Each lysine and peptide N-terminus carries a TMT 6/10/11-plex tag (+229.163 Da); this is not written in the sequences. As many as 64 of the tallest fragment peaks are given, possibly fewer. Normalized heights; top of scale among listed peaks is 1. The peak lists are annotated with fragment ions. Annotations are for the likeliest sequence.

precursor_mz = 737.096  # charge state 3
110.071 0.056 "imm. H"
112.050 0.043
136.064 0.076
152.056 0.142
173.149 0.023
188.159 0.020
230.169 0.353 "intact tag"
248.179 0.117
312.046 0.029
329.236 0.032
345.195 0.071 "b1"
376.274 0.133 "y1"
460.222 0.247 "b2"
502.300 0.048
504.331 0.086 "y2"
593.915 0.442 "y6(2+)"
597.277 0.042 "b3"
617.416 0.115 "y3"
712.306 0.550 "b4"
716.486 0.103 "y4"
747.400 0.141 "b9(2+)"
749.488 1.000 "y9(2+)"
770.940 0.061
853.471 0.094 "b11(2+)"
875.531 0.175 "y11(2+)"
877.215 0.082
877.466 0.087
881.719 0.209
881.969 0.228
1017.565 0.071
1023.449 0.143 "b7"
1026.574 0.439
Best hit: DDHDPVDKIVLQK
Conf.: 99%
Other contenders: none close
PTMs: only the fixed ones
Elemental formula: C90[13C]12H168N21[15N]3O29
Monoisotopic mass: 2208.2723 Da
Share of listed intensity explained: 69%
Cleavages seen: 9 of 12
Protein: Heterogeneous nuclear ribonucleoproteins A2/B1 (HNRNPA2B1, P22626)
Residues: 161-173
Protein's organism: Homo sapiens
Measured neutral mass: 2208.266 Da
Order not fixed by the main ion series: P5-D7, K8-I9

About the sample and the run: The sample analysed here came from Homo sapiens. Sample conditions: strain: NCI-H1155; material: cells; health: lung cancer cell line; dose: 1 µM; time: 3 h; extract: IMAC phosphopeptide enrichment; tmt channels: DMSO vehicle, foretinib, cabozantinib (duplicates each). Digestion of the proteins employed trypsin. MS instrument: Q Exactive.